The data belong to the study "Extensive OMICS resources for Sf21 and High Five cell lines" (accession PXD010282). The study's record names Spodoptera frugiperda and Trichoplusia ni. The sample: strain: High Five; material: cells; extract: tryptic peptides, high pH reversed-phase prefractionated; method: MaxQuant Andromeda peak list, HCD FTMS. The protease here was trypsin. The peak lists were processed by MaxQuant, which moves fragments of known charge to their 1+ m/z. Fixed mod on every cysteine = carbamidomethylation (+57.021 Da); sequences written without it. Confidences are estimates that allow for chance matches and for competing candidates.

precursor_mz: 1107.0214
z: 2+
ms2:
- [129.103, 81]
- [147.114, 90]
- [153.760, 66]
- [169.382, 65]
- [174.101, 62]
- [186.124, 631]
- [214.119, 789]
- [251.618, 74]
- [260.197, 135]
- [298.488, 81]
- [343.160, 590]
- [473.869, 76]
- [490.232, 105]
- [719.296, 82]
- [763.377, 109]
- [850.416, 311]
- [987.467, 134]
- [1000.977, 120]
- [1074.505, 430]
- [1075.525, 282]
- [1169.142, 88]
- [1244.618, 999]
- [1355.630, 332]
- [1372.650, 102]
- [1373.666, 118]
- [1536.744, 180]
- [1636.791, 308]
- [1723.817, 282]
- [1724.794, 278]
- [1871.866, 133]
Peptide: NVEFSTYQGLSHSSSEAELK
Probability correct: 99%
Monoisotopic mass: 2212.0284 Da; Intensity explained: 76%; Species: Trichoplusia ni; Measured neutral mass: 2212.028 Da; Residues the ladder does not order: N1-V2, T6-Y7, G9-L10, S14-E18
Annotation:
1244.62 → y_12
214.12 → b_2
186.12 → a_2
343.16 → b_3
1074.51 → y_10
1355.63 → y_13-NH3
850.42 → y_8
1636.79 → y_15
1723.82 → y_16
260.20 → y_2
987.47 → y_9
763.38 → y_7
490.23 → b_4
1372.65 → y_13
147.11 → y_1
129.10 → y_1-H2O